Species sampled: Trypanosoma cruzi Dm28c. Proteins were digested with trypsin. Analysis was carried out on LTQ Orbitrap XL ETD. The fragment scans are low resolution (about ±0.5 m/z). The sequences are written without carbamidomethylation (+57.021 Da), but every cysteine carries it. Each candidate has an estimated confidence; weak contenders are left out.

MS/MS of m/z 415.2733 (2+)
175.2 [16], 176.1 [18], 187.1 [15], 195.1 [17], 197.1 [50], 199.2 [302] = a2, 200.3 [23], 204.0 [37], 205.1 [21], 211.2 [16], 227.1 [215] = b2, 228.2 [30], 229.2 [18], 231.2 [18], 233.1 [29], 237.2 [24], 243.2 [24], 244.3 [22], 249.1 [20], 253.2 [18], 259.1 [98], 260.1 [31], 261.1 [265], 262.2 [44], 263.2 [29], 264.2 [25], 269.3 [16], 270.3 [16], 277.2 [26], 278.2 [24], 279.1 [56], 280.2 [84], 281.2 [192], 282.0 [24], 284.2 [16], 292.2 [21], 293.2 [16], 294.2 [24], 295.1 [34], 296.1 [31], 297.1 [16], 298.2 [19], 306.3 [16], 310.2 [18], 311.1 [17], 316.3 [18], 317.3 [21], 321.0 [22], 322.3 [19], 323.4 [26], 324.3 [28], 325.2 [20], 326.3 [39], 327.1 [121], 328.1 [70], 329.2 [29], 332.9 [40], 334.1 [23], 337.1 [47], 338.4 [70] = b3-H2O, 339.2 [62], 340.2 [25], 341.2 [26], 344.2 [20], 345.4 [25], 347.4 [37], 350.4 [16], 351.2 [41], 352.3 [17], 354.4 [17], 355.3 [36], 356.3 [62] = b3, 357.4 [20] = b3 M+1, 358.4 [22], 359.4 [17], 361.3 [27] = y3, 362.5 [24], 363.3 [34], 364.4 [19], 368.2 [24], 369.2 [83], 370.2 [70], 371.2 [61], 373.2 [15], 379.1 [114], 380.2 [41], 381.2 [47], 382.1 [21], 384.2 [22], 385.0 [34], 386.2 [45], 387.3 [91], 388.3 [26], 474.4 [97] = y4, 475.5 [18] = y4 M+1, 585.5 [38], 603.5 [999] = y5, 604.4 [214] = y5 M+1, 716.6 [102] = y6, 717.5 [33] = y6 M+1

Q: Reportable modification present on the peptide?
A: No reportable modification.

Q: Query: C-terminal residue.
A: Lysine, i.e. K.

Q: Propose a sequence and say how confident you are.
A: LLEITIK
Chance of being right: 90%